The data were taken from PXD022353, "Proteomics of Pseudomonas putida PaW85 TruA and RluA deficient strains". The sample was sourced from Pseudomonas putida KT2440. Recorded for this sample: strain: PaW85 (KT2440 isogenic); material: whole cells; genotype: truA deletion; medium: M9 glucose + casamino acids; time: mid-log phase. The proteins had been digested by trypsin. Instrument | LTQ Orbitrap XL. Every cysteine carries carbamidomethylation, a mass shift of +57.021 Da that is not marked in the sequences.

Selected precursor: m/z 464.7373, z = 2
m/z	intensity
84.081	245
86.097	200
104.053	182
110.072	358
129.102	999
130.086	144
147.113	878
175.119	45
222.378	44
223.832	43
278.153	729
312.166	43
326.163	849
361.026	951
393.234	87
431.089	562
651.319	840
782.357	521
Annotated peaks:
imm(K-NH3): 84.081
imm(M): 104.053
imm(H): 110.072
y1-H2O: 129.102
y1-NH3: 130.086
y1: 147.113
y2: 278.153
b5++: 326.163
b3: 393.234
b5: 651.319
b6: 782.357
What it could be:
1. RVHEEMK (more likely than not, 80%)
2. something else (less likely, 20%)
Observed mass: 927.460 Da